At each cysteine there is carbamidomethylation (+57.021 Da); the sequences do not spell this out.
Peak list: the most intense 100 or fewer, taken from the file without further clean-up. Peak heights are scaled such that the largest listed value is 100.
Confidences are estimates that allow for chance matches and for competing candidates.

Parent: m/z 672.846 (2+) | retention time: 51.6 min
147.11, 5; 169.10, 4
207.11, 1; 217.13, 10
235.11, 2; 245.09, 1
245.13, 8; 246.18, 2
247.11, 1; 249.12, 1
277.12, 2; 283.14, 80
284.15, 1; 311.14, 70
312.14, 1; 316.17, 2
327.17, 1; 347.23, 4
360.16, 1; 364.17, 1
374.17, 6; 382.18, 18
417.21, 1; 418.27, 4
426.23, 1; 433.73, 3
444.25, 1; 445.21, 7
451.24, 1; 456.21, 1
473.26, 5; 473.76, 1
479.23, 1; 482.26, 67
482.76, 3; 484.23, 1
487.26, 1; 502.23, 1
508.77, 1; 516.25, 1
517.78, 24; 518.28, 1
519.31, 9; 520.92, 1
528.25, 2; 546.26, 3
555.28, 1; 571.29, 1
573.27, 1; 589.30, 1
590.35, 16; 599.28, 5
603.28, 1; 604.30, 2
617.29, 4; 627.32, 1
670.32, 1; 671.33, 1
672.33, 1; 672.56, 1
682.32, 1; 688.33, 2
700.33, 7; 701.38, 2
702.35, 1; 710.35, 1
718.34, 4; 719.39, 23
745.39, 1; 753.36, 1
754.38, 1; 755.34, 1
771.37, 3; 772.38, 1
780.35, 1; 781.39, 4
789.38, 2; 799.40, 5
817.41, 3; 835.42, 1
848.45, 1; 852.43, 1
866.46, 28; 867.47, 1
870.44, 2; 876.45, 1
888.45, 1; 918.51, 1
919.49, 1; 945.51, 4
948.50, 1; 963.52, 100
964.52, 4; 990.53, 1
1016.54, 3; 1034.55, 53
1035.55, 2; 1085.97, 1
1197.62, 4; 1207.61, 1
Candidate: FYAPFEATATVK, 0.99
Chemical formula: C65H93N13O18 | Monoisotopic mass: 1343.6762 Da | Explained intensity: 90% | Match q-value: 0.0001 | Protein's organism: Toxoplasma gondii
Peaks accounted for:
147.11,y1
169.10,internal AP
207.11,internal YA-28
217.13,internal PF-28
235.11,internal YA
245.13,internal PF
246.18,y2
249.12,internal FE-28
277.12,internal FE
283.14,a2
284.15,a2 iso1
311.14,b2
312.14,b2 iso1
316.17,internal APF
347.23,y3
364.17,b3-18
374.17,internal PFE
382.18,b3
418.27,y4
433.73,y8^2
445.21,internal APFE
451.24,a4
473.26,y9-18^2
473.76,y9-18^2 iso1
479.23,b4
482.26,y9^2
482.76,y9^2 iso1
508.77,y10-18^2
517.78,y10^2
518.28,y10^2 iso1
519.31,y5
546.26,internal PFEAT
590.35,y6
617.29,internal PFEATA
701.38,y7-18
719.39,y7
755.34,b6
848.45,y8-18
866.46,y8
867.47,y8 iso1
945.51,y9-18
963.52,y9
964.52,y9 iso1
1016.54,y10-18
1034.55,y10
1035.55,y10 iso1
1197.62,y11

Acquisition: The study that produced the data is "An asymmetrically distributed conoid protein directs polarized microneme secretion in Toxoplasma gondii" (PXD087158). The sample under study is from Toxoplasma gondii ME49. Experimental condition: extract: streptavidin enrichment of biotinylated proteins, in-gel tryptic digest. Digestion was done with trypsin.